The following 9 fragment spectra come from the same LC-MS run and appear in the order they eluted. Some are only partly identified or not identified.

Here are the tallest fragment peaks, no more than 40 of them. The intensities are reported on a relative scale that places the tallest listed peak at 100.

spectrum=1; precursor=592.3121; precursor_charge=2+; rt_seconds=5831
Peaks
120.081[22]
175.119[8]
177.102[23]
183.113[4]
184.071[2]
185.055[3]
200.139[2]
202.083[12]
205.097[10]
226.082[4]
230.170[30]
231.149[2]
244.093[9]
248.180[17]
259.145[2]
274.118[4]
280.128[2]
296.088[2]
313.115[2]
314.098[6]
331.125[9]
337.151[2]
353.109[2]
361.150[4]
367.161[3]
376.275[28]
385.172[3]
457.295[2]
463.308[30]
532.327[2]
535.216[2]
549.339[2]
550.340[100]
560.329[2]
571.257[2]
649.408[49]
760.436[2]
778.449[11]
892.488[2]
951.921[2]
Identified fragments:
120.081  immonium F
177.102  a2
184.071  internal SN-H2O
202.083  internal SN
205.097  b2
226.082  internal NE-H2O
230.170  intact tag
244.093  internal NE
274.118  b3-H2O
313.115  internal SNE-H2O
331.125  internal SNE
376.275  y1
463.308  y2
532.327  y3-H2O
535.216  b5
550.340  y3
649.408  y4
760.436  y5-H2O
778.449  y5
892.488  y6
Ranked matches:
  GFSNEVSSK[+229.1629] 0.99
Modifications: a TMT 6/10/11-plex tag on K9
Bonds covered: 7 of 8
Source protein: Nuclear speckle splicing regulatory protein 1 (NSRP1, Q9H0G5)
Protein positions: 216-224

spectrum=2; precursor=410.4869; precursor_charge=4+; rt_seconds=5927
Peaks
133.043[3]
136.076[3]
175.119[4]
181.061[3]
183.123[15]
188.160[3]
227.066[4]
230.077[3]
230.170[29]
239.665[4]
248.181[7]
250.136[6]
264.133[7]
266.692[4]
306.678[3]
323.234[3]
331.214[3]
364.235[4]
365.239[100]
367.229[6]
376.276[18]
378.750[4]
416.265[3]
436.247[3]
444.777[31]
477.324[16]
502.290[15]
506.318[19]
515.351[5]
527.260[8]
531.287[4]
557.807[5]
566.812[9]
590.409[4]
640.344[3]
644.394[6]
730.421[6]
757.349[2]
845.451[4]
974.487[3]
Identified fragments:
136.076  immonium Y
230.077  internal DGG
230.170  intact tag
266.692  y2(2+)
331.214  y3(2+)
365.239  a1
376.276  y1
378.750  y4-H2O(2+)
416.265  y5(2+)
444.777  y6(2+)
502.290  y7(2+)
506.318  b2
515.351  y2-NH3
557.807  y8-H2O(2+)
566.812  y8(2+)
644.394  y3-NH3
Ranked matches:
  [+229.1629]-YLEDGGLERK[+229.1629] as its M+1 isotope 0.99
Modifications: a TMT 6/10/11-plex tag on the N-terminus and a TMT 6/10/11-plex tag on K10
Bonds covered: 7 of 9
Source protein: Epoxide hydrolase 1 (EPHX1, P07099)
Protein positions: 339-348

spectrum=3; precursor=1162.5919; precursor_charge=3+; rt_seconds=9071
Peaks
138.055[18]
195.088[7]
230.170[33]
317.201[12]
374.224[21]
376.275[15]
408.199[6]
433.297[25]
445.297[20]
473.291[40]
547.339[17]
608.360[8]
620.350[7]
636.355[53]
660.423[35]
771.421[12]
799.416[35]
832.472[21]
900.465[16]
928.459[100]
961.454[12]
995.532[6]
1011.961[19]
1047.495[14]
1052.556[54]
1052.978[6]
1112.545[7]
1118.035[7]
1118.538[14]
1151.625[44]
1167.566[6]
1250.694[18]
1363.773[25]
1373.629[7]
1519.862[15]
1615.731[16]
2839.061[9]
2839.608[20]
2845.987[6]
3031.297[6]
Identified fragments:
195.088  internal HG
230.170  intact tag
317.201  b1
374.224  b2
376.275  y1
408.199  internal VNHG
433.297  y2
445.297  a3
473.291  b3
547.339  y3
608.360  a4
636.355  b4
660.423  y4
771.421  a5
799.416  b5
832.472  y6
900.465  a6
928.459  b6
995.532  y7
1011.961  b16(2+)
1052.556  y8
1052.978  b17-NH3(2+)
1112.545  b8
1118.035  b18(2+)
1118.538  b18(2+)+i
1151.625  y9
1167.566  b19(2+)
1250.694  y10
1363.773  y11
1373.629  b10
1519.862  y13
1615.731  b12
Ranked matches:
  [+229.1629]-SGVYYEPSC[+57.0215]TQNVNHGVLVVGYGDLNGK[+229.1629] as its M+1 isotope 0.99
Modifications: a TMT 6/10/11-plex tag on the N-terminus, carbamidomethylation on C9 and a TMT 6/10/11-plex tag on K28
Bonds covered: 21 of 27
Source protein: Cathepsin S (CTSS, P25774)
Protein positions: 264-291

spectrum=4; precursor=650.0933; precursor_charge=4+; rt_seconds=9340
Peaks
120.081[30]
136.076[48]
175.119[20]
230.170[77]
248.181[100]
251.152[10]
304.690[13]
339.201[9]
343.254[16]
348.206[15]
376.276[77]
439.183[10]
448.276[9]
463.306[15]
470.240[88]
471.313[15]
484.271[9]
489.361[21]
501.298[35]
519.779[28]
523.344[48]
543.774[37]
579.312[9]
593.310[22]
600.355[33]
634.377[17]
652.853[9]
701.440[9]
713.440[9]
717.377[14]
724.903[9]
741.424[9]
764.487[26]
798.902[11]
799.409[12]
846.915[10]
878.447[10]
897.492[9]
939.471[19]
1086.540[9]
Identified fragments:
136.076  immonium Y
230.170  intact tag
343.254  b1
376.276  y1
463.306  y2
471.313  b2
600.355  b3
652.853  y9(2+)
713.440  b4
717.377  y10(2+)
798.902  y11(2+)
799.409  y11(2+)+i
Ranked matches:
  [+229.1629]-LQELEGTYEENERALESK[+229.1629] as its M+1 isotope 0.99
Modifications: a TMT 6/10/11-plex tag on the N-terminus and a TMT 6/10/11-plex tag on K18
Bonds covered: 9 of 17
Source protein: Laminin subunit beta-2 (LAMB2, P55268)
Protein positions: 1752-1769

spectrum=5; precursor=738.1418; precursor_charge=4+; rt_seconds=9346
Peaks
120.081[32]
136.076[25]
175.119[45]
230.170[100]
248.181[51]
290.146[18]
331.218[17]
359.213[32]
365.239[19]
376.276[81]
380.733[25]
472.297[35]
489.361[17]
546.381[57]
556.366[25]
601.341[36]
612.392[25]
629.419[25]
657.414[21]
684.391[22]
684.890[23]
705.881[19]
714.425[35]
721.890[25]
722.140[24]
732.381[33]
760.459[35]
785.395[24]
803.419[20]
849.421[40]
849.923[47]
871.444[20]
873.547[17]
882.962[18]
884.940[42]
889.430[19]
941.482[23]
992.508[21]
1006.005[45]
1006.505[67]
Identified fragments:
230.170  intact tag
331.218  a1
359.213  b1
376.276  y1
472.297  b2
489.361  y2
546.381  y3
601.341  b3
732.381  b4
760.459  y5-CH4SO
785.395  b12(2+)
803.419  b5
849.421  b13(2+)
849.923  b13(2+)+i
873.547  y6-CH4SO
884.940  b14(2+)
941.482  b15(2+)
1006.005  b16(2+)
1006.505  b16(2+)+i
Ranked matches:
  [+229.1629]-EIEMASEERPPAQALEIM[+15.9949]MGLK[+229.1629] as its M+2 isotope 0.55
  [+229.1629]-EIEMASEERPPAQALEIMM[+15.9949]GLK[+229.1629] as its M+2 isotope 0.45
Too few site-determining ions to place the modification firmly.
Source protein: Microtubule-associated protein 4 (MAP4, P27816)
Protein positions: 225-246

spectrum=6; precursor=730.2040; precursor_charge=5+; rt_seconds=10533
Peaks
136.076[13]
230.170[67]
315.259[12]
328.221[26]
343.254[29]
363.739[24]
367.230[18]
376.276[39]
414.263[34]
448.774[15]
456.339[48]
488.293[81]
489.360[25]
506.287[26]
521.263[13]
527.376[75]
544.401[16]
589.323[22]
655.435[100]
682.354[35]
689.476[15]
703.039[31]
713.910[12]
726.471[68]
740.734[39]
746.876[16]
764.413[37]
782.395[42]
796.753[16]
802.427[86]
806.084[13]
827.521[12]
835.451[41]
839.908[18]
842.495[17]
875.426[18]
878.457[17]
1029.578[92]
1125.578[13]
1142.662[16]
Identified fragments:
230.170  intact tag
315.259  a1
343.254  b1
367.230  y4(2+)
376.276  y1
456.339  b2
488.293  y6(2+)
527.376  b3
589.323  y8(2+)
655.435  b4
682.354  y10(2+)
703.039  y15(3+)
726.471  b5
740.734  y16(3+)
746.876  y11(2+)
764.413  y17(3+)
782.395  y12(2+)
802.427  y18(3+)
827.521  b6
835.451  y19(3+)
839.908  y13(2+)
875.426  y14(2+)
1029.578  b8
1142.662  b9
Ranked matches:
  [+229.1629]-ILAQATSDLVNAIK[+229.1629]ADAEGESDLENSRK[+229.1629] as its M+1 isotope 0.99
Modifications: a TMT 6/10/11-plex tag on the N-terminus, a TMT 6/10/11-plex tag on K14 and a TMT 6/10/11-plex tag on K28
Bonds covered: 21 of 27
Source protein: Talin-1 (TLN1, Q9Y490)
Protein positions: 828-855

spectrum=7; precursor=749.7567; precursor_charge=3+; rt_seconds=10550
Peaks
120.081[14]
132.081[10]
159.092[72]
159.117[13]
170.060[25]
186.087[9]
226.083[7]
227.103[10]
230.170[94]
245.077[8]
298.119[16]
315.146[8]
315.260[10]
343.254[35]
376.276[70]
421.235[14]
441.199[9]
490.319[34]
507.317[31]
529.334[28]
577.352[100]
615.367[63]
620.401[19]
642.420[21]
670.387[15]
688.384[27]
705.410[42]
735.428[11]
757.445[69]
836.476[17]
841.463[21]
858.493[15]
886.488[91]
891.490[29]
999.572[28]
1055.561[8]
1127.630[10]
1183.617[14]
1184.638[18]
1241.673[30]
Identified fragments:
230.170  intact tag
376.276  y1
441.199  internal PEVD
507.317  y2
615.367  b4
620.401  y3
735.428  y4
836.476  y5
841.463  b6
1055.561  b8
1183.617  b10
Ranked matches:
  [+229.1629]-GLTNPEVDAGLLTDIMK[+229.1629] as its M+2 isotope 0.98
Modifications: a TMT 6/10/11-plex tag on the N-terminus and a TMT 6/10/11-plex tag on K17
Bonds covered: 9 of 16
Source protein: Zinc finger FYVE domain-containing protein 26 (ZFYVE26, Q68DK2)
Protein positions: 1964-1980

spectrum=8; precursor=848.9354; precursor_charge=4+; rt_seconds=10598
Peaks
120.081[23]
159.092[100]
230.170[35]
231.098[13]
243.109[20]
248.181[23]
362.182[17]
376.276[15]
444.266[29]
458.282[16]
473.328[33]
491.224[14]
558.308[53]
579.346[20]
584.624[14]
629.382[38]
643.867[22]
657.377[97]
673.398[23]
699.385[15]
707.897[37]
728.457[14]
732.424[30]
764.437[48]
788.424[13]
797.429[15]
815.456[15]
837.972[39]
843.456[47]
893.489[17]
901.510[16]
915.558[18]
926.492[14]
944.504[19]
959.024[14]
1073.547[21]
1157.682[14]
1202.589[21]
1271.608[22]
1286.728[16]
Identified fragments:
120.081  immonium F
159.092  immonium W
230.170  intact tag
231.098  internal TE
243.109  internal NQ
376.276  y1
444.266  b2
458.282  y6(2+)
473.328  y2
558.308  b3
579.346  y8(2+)
629.382  a4
643.867  y9(2+)
657.377  b4
699.385  y10-NH3(2+)
707.897  y10(2+)
764.437  y11(2+)
815.456  a5
837.972  y12(2+)
843.456  b5
893.489  y13-NH3(2+)
915.558  y6
926.492  b6-H2O
944.504  b6
959.024  y14(2+)
1073.547  b7
1157.682  y8
1202.589  b8
1271.608  b9-H2O
1286.728  y9
Ranked matches:
  [+229.1629]-VDNVWTEESWNQFLQELETGQRPK[+229.1629] as its M+1 isotope 0.75
  [+229.1629]-VDNVWTEESWN[+0.9840]QFLQELETGQRPK[+229.1629] 0.15
  [+229.1629]-VDNVWTEESWNQ[+0.9840]FLQELETGQRPK[+229.1629] 0.05
The extra dalton could be deamidation or an isotope peak.
Source protein: Vinexin (SORBS3, O60504)
Protein positions: 233-256

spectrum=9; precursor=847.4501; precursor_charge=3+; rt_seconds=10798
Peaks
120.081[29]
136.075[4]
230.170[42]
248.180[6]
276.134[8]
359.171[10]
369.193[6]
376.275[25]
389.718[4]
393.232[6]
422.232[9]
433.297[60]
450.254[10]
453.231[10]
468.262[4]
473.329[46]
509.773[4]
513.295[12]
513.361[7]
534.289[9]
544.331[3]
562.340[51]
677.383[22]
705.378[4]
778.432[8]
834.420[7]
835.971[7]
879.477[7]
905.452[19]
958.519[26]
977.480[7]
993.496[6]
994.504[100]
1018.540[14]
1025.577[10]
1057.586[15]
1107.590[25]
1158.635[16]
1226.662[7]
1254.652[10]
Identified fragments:
120.081  immonium F
136.075  immonium Y
230.170  intact tag
276.134  internal FQ
376.275  y1
393.232  b1
433.297  y2
450.254  b2
544.331  y3-H2O
562.340  y3
677.383  b4
778.432  b5
879.477  b6
958.519  y6
977.480  b7-NH3
994.504  b7
1057.586  y7
1107.590  b8
1158.635  y8
1226.662  a9
1254.652  b9
Ranked matches:
  [+229.1629]-YGINTTDIFQTVD[-18.0106]LWEGK[+229.1629] 0.85
Modifications: a TMT 6/10/11-plex tag on the N-terminus, dehydration on D13 and a TMT 6/10/11-plex tag on K18
Bonds covered: 14 of 17
Source protein: Transgelin-2 (TAGLN2, P37802)
Protein positions: 103-120

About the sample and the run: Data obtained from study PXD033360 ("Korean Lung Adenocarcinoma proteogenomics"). Derived from Homo sapiens. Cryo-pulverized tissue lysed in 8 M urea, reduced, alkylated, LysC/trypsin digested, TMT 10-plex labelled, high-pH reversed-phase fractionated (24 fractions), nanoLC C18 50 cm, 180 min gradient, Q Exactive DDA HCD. The sample: material: lung tissue; clinical group: never-smoker lung adenocarcinoma without EGFR or ALK alteration; extract: tryptic peptides, high-pH reversed-phase fraction, global proteome; fraction: 18. Enzymatic digestion was performed using trypsin. The measurements used Q Exactive as the mass spectrometer and HCD for fragmentation.